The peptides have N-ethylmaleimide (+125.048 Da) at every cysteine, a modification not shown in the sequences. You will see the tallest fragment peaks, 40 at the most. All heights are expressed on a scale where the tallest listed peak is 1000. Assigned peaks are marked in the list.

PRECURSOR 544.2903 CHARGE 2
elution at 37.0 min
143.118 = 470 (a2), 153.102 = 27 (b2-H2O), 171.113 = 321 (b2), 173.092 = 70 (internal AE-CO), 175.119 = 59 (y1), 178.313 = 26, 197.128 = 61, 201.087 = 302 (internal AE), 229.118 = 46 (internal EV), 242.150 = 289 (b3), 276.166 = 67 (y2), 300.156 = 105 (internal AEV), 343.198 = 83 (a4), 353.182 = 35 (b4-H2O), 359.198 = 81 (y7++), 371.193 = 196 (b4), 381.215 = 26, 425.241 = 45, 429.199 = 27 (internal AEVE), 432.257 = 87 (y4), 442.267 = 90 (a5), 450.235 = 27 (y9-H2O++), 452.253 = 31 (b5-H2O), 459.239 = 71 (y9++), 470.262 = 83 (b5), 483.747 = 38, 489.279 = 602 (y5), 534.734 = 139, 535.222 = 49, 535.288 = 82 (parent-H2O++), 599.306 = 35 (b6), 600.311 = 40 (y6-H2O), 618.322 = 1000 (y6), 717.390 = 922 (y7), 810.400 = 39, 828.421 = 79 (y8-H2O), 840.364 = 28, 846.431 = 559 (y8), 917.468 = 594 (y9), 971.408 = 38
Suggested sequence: GLAEVEGGVTR (0.99)
Mods: none
Precursor error: -0.8 ppm
Backbone bonds with an ion: 8 of 10
Measured neutral mass: 1086.566 Da

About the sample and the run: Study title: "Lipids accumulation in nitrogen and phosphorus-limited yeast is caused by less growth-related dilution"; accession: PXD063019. Organisms in this study: Yarrowia lipolytica and Rhodotorula toruloides. The sample: strain: IFO0880; material: cells; method: label-free data-dependent acquisition, Orbitrap Fusion Lumos. Protease: trypsin. Fragmentation = HCD.